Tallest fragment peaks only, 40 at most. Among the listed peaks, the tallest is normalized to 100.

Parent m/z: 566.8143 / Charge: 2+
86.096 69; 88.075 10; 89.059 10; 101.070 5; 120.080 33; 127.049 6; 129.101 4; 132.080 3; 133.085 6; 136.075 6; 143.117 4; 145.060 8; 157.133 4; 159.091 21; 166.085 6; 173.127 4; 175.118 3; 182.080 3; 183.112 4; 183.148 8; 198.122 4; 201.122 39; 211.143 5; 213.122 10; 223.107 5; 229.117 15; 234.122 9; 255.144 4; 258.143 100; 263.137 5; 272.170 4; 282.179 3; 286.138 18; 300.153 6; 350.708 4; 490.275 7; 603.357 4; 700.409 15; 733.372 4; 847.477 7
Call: [+57.0215]-DIFPIAFPR, probability 35%
Neutral mass: 1131.614 Da
Ion assignments: 86.10 Imm-L/I | 120.08 Imm-F | 145.06 a1 | 175.12 y1 | 183.15 internal PI-CO | 211.14 internal PI | 255.14 y2-NH3 | 258.14 a2 | 272.17 y2 | 282.18 internal PIA | 286.14 b2 | 350.71 y6++ | 490.28 y4 | 603.36 y5 | 700.41 y6 | 847.48 y7

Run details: Runs compare knockout and wild-type samples across two acquisition batches. The later batch pairs liver and lung samples from individual knockout and wild-type animals; the earlier batch splits samples into H and L groups. Peptides were produced with trypsin as the protease. The peptide ions were fragmented by HCD.